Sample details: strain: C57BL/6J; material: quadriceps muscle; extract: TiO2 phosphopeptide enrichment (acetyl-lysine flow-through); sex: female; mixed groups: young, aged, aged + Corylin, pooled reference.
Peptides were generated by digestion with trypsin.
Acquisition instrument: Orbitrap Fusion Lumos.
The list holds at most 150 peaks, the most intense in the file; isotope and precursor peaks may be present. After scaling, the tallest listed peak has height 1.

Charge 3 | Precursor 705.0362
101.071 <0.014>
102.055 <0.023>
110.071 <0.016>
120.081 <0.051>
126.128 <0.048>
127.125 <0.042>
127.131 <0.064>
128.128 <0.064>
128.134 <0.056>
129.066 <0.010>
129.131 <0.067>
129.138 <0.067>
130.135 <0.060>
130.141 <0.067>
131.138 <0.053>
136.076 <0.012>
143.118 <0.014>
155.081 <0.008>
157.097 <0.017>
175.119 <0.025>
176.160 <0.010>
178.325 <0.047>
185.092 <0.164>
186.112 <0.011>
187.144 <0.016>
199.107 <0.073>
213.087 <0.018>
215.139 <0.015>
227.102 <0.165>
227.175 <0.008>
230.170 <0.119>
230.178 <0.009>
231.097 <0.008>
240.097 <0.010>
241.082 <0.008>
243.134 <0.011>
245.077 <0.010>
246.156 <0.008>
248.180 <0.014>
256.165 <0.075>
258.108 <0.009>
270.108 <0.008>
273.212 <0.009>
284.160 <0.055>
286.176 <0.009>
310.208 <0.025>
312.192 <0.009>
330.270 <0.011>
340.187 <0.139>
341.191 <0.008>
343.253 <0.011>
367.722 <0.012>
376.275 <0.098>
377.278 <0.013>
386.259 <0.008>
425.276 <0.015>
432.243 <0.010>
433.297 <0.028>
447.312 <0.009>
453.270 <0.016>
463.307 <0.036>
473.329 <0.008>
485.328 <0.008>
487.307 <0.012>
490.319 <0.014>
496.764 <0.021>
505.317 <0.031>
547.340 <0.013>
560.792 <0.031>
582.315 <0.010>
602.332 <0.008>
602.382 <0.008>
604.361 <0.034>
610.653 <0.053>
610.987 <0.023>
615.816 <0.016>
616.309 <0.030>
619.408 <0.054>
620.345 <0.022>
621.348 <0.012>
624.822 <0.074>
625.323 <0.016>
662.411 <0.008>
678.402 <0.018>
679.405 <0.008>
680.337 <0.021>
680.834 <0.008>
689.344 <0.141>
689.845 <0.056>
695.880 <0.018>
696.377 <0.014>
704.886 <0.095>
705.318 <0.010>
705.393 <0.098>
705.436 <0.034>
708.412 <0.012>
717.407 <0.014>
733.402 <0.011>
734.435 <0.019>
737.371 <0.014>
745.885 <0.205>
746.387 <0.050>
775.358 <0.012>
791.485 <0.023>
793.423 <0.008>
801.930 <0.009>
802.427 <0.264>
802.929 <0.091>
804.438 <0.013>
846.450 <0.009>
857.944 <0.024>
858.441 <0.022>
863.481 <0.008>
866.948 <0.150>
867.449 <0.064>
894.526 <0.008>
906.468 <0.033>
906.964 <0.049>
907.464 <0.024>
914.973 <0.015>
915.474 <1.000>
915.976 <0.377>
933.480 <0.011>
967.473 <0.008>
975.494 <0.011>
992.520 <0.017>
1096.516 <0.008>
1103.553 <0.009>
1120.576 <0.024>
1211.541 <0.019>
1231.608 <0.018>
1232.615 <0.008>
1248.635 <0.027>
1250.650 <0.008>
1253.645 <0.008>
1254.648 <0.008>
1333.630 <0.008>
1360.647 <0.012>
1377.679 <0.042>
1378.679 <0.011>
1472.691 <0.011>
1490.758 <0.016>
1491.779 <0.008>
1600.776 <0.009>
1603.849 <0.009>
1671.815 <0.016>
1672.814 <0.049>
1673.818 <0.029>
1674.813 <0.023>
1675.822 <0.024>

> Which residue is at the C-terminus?
Lysine, written K.

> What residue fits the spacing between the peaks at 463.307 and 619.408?
The gap equals 156.101 and corresponds to arginine (R), which has a residue mass of 156.101.

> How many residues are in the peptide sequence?
Residue count: 16.

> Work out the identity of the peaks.
y1+ +K[TMT6plex] = 376.275, y2+ +S = 463.307, y3+ +R = 619.408, y3++ = 310.208, y4+ +D = 734.435, y4++ = 367.722, y5+ +E = 863.481, y5++ = 432.243, y6+ +E = 992.520, y6++ = 496.764, y7+ +Q = 1120.576, y7++ = 560.792, y8+ +Q = 1248.635, y8++ = 624.822, y9+ +E = 1377.679, y9++ = 689.344, y10+ +L = 1490.758, y10++ = 745.885, y11+ +L = 1603.849, y11++ = 802.427, y12++ +E = 866.948, y13++ +P = 915.474, y13+++ = 610.653, b2+ +[Acetyl]-AA = 185.092, b3+ +V = 284.160, y3-NH3+ = 602.382, y4-NH3+ = 717.407, y5-NH3+ = 846.450, y6-NH3+ = 975.494, y8-NH3+ = 1231.608, y8-H2O++ = 615.816, y8-NH3++ = 616.309, y9-NH3+ = 1360.647, y9-H2O++ = 680.337, y10-NH3++ = 737.371, y11-H2O++ = 793.423, y12-H2O++ = 857.944, y13-H2O++ = 906.468, y13-NH3++ = 906.964, a2+ = 157.097, a3+ = 256.165, PE-CO internal = 199.107, EL-CO internal = 215.139, PE internal = 227.102, LL internal = 227.175, EQ-H2O internal = 240.097, EL internal = 243.134, ED internal = 245.077, EQ internal = 258.108, PEL internal = 340.187, PELL internal = 453.270, PELLE internal = 582.315, imm Q = 101.071, imm E = 102.055, intact tag = 230.170, reporter ion = 126.128, reporter ion = 127.125, reporter ion = 127.131, reporter ion = 128.128, reporter ion = 128.134, reporter ion = 129.131, reporter ion = 129.138, reporter ion = 130.135, reporter ion = 130.141, reporter ion = 131.138, PEL internal iso1 = 341.191, y1+ iso1 = 377.278, y13+++ iso1 = 610.987, y8++ iso1 = 625.323, y9-H2O++ iso1 = 680.834, y9++ iso1 = 689.845, y10++ iso1 = 746.387, y11++ iso1 = 802.929, y12-H2O++ iso1 = 858.441, y12++ iso1 = 867.449, y13-NH3++ iso1 = 907.464, y13++ iso1 = 915.976, y8-NH3+ iso1 = 1232.615, y9+ iso1 = 1378.679

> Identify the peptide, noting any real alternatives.
[Acetyl]-AAVPELLEQQEEDRSK[TMT6plex]
Reliability: confident
Lower-ranked matches: none in contention